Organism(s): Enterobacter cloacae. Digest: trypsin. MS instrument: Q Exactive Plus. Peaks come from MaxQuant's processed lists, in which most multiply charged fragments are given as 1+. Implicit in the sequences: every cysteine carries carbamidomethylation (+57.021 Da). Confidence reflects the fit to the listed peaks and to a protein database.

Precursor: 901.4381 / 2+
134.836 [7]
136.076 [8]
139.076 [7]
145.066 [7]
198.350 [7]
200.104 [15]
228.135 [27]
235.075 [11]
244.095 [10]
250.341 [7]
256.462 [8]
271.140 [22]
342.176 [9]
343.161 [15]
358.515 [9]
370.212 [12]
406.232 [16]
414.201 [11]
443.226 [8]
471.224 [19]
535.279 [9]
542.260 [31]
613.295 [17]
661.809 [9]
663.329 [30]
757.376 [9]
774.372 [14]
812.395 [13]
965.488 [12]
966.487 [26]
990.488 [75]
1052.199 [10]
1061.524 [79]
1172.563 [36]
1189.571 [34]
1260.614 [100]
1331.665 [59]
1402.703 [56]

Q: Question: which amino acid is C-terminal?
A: K, lysine.

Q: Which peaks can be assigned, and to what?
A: y4+ (406.232); y5+ (535.279); y7+ (663.329); y10+ (990.488); y11+ (1061.524); y12+ (1189.571); y13+ (1260.614); y14+ (1331.665); y15+ (1402.703); b5+ (471.224); b6+ (542.260); b7+ (613.295); b9+ (812.395); y8-NH3+ (774.372); y12-NH3+ (1172.563); y16-NH3++ (757.376); a2+ (145.066); a5+ (443.226); int(QA) (200.104); int(VQ) (228.135); int(QAA) (271.140); int(QAAA) (342.176); int(DVQ) (343.161); int(VQAA) (370.212); int(DVQA) (414.201)

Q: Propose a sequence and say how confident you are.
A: GDVQAAAQAAQQGAESTAK
Estimated probability: 99%

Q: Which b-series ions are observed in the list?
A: b5, b6, b7 and b9.

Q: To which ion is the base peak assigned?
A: The signal at m/z 1260.614 is annotated y13+: the last 13 residues (AQAAQQGAESTAK), charge 1+.

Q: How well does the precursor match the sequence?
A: A theoretical m/z of 901.4374 puts the error at +0.8 ppm.

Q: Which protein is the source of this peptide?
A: Glycerone kinase (HWQ14_07565, A0A7H8UCH0), residues 490 to 508.